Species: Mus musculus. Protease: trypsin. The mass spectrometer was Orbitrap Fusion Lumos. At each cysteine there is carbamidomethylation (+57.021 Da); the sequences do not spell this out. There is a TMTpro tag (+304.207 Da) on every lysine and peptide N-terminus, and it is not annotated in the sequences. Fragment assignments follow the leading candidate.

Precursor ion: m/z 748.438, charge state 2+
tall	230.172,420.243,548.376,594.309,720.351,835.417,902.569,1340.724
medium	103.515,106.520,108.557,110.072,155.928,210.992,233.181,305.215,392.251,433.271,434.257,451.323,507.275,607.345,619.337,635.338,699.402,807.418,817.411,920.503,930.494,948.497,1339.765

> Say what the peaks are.
548.376 y2 | 594.309 b3 | 420.243 b1 | 902.569 y6 | 835.417 b6 | 948.497 b7 | 305.215 tag ion | 930.494 b7-H2O | 392.251 a1 | 920.503 a7 | 451.323 y1 | 807.418 a6 | 817.411 b6-H2O | 507.275 b2

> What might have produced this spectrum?
DSSPGSLPK [0.99]

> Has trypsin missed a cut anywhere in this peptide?
No, none.

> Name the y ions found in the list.
y1, y2 and y6.